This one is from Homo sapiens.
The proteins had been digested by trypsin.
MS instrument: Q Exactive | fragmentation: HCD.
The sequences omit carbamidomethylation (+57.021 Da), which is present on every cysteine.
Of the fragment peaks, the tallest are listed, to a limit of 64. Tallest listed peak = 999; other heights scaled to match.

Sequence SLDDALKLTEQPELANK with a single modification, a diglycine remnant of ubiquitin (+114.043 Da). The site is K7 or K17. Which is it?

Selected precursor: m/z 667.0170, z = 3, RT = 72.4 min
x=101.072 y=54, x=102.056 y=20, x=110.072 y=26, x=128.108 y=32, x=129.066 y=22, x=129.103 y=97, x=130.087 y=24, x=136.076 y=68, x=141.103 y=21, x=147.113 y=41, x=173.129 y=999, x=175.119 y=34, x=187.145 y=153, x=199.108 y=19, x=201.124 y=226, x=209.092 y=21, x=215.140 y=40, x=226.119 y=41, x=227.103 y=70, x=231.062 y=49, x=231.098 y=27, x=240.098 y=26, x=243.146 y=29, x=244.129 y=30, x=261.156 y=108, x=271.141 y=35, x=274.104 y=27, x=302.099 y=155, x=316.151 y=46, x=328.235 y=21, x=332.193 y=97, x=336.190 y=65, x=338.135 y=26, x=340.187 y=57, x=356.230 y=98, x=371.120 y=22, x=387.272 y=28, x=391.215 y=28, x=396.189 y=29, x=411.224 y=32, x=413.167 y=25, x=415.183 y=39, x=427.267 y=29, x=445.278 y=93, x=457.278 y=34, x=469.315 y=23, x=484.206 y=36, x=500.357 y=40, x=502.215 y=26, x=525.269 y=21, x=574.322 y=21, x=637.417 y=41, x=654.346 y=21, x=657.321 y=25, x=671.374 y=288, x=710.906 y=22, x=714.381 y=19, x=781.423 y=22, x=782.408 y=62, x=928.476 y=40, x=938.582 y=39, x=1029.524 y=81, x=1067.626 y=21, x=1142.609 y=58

y3 at 332.193, y4 at 445.278 and y6 at 671.374 can be matched with the modification on K7, but not with it on K17. With the modification at K7, the peptide reads SLDDALK(+114.04)LTEQPELANK.

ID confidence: 99%
Fragment annotation:
101.072,Q immonium
102.056,E immonium
129.103,y1-H2O
130.087,y1-NH3
147.113,y1
173.129,a2
187.145,int. LT-CO
199.108,int. PE-CO
201.124,b2
209.092,int. PE-H2O
215.140,int. LT
226.119,int. QP
227.103,int. PE
231.062,int. DD
231.098,int. TE
243.146,y2-H2O
244.129,y2-NH3
261.156,y2
302.099,int. DDA
316.151,b3
328.235,int. LK(+114.04)-CO
332.193,y3
336.190,y6++
340.187,int. PEL
356.230,int. LK(+114.04)
391.215,y7-H2O++
411.224,int. PELA
413.167,b4-H2O
415.183,int. LDDA
427.267,y4-H2O
445.278,y4
457.278,int. K(+114.04)LT
469.315,int. LK(+114.04)L
484.206,b5-H2O
502.215,b5
525.269,int. PELAN
574.322,y5
654.346,y6-NH3
671.374,y6
781.423,y7-H2O
782.408,y7-NH3
928.476,y8
1029.524,y9
1142.609,y10